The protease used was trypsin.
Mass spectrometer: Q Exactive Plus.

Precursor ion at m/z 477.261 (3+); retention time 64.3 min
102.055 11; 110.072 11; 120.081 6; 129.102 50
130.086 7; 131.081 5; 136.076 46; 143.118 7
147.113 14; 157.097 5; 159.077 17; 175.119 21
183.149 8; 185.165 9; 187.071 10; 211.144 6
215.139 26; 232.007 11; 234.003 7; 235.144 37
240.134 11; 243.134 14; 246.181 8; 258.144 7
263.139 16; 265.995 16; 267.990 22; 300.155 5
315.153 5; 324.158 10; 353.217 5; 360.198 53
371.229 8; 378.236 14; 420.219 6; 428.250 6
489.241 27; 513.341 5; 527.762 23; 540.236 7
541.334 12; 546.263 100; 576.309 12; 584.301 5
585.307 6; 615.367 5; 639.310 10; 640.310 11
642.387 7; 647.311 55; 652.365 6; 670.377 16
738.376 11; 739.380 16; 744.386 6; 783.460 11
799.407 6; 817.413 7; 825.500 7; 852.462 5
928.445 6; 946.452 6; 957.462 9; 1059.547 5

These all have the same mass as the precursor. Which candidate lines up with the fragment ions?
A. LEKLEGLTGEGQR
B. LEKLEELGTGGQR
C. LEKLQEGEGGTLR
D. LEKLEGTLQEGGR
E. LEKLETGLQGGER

The answer is LEKLEGLTGEGQR, option A.

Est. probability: 0.99
Fragment matches:
imm E: 102.055
TG-28 internal: 131.081
TG internal: 159.077
y1: 175.119
EG internal: 187.071
a2: 215.139
EK-18 internal: 240.134
b2: 243.134
EK internal: 258.144
LEG internal: 300.155
y6-18^2+: 315.153
y6^2+: 324.158
b3-18: 353.217
y3: 360.198
b3: 371.229
KLEG internal: 428.250
y4: 489.241
y5: 546.263
y6: 647.311
b6-18: 652.365
b6: 670.377
b7: 783.460
y8-18: 799.407
y8: 817.413
y9-18: 928.445
y9: 946.452
y10: 1059.547
Further peaks fit a co-eluting peptide: STVHDVVLVGGSTR (3+, m/z 476.26): y4 420.219, y6 576.309, b6 639.310, b7 738.376